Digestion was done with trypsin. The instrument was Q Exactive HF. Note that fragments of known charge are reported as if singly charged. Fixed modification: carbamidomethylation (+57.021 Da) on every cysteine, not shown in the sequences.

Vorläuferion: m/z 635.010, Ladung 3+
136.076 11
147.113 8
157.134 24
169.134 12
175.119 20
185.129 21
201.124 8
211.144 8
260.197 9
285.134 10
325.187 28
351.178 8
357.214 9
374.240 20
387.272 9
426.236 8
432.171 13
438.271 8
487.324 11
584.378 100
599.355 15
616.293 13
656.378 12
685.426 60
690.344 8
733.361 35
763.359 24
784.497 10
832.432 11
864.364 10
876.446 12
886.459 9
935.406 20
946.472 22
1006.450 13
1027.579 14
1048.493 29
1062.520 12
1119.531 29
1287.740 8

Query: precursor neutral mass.
That works out to 1902.008 Da: (m/z − 1.00728) × 3.

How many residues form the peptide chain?
17 residues long.

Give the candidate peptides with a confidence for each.
  IAMYHFLGDAVTPLNLK - 0.99

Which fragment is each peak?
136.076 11 [imm(Y)]
147.113 8 [y1+]
157.134 24 [a2+]
169.134 12 [?]
175.119 20 [?]
185.129 21 [b2+]
201.124 8 [internal-VT]
211.144 8 [internal-PL]
260.197 9 [y2+]
285.134 10 [internal-HF]
325.187 28 [internal-PLN]
351.178 8 [?]
357.214 9 [y3-NH3+]
374.240 20 [y3+]
387.272 9 [?]
426.236 8 [internal-TPLN]
432.171 13 [internal-MYH]
438.271 8 [internal-PLNL]
487.324 11 [y4+]
584.378 100 [y5+]
599.355 15 [?]
616.293 13 [b5+]
656.378 12 [?]
685.426 60 [y6+]
690.344 8 [?]
733.361 35 [?]
763.359 24 [b6+]
784.497 10 [y7+]
832.432 11 [?]
864.364 10 [?]
876.446 12 [b7+]
886.459 9 [y16-H2O++]
935.406 20 [?]
946.472 22 [?]
1006.450 13 [?]
1027.579 14 [y10+]
1048.493 29 [b9+]
1062.520 12 [?]
1119.531 29 [b10+]
1287.740 8 [y12+]

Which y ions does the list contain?
y1, y2, y3, y4, y5, y6, y7, y10 and y12.

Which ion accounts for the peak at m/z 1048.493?
m/z 1048.493 corresponds to b9+, i.e. the first 9 residues (IAMYHFLGD), charge 1+.

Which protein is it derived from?
NAD(P)H dehydrogenase (Quinone) (lpdA, A0ABY3Z1J6), residues 366 to 382.